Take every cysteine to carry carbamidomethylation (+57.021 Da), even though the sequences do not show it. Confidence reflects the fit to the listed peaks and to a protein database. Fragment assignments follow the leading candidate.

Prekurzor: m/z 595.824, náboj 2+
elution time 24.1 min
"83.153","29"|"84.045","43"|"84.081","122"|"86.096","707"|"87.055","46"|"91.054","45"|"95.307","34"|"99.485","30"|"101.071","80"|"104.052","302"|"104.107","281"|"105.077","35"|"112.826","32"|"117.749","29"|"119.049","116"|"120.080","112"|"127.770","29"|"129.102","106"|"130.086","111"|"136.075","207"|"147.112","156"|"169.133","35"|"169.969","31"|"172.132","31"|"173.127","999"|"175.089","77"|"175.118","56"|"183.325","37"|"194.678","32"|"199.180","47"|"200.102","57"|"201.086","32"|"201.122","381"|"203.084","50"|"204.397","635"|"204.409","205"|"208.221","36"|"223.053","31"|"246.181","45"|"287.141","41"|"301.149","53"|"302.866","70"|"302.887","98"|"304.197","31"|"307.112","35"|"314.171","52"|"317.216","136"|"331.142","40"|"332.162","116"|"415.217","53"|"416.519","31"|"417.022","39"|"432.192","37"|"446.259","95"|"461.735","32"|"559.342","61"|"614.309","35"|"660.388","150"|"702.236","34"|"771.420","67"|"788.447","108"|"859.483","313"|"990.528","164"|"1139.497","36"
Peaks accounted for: 147.112: y1 | 246.181: y2 | 317.216: y3 | 446.259: y4 | 559.342: y5 | 660.388: y6 | 788.447: y7 | 859.483: y8 | 990.528: y9 | 201.122: b2 | 332.162: b3 | 129.102: y1-H2O | 130.086: y1-NH3 | 771.420: y7-NH3 | 173.127: a2 | 175.089: int MA-CO | 200.102: int AQ | 201.086: int EA | 203.084: int MA | 301.149: int AQT | 314.171: int LEA | 331.142: int MAQ | 415.217: int TLEA | 432.192: int MAQT | 84.045: E-H2O immonium | 84.081: K-NH3 immonium | 86.096: L/I immonium | 101.071: Q immonium | 104.052: M immonium
What it could be:
- SLMAQTLEAVK, confident
Mods: none | Molecular formula: C51H91N13O17S | Theoretical neutral mass: 1189.6377 Da | Bonds covered: 9 of 10 | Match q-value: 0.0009 | Protein's organism: Mus musculus | Measured neutral mass: 1189.633 Da | Order not fixed by the main ion series: S1-L2

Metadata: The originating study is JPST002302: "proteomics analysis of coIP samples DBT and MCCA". Sample source (organism): Mus musculus. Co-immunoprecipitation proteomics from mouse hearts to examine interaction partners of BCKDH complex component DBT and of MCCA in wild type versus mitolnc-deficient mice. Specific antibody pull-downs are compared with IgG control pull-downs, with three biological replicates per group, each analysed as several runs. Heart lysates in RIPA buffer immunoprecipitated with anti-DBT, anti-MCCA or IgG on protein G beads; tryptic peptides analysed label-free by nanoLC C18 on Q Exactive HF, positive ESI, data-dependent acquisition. Experimental condition: genotype: wild type; treatment: anti-DBT antibody pull-down. The proteins underwent trypsin digestion. Fragmented using HCD.